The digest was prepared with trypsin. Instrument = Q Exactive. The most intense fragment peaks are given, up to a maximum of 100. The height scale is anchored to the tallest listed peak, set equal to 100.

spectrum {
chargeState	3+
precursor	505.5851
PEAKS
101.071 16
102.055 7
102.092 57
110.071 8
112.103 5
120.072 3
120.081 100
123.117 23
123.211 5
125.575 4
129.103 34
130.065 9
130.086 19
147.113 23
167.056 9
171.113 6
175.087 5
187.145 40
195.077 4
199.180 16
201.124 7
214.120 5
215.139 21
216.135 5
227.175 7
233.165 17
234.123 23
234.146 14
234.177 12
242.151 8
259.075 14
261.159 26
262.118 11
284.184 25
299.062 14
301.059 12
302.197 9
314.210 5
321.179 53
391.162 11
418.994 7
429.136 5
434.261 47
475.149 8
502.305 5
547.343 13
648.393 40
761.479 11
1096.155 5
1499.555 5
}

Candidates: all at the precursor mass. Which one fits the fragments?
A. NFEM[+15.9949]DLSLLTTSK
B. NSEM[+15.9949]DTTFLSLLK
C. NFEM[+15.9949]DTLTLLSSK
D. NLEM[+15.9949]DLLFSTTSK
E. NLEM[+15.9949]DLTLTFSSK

Selected: C, NFEM[+15.9949]DTLTLLSSK.

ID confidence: 0.99
Peak identities:
y1+	147.11
y2+	234.15
y3+	321.18
y4+	434.26
y5+	547.34
y6+	648.39
y7+	761.48
b2+	262.12
b3+	391.16
y1-H2O+	129.10
y1-NH3+	130.09
y2-H2O+	216.14
a2+	234.12
int. TL-CO	187.15
int. LL-CO	199.18
int. LS	201.12
int. TL	215.14
int. LL	227.18
int. LLS	314.21
immonium E	102.06
immonium F	120.08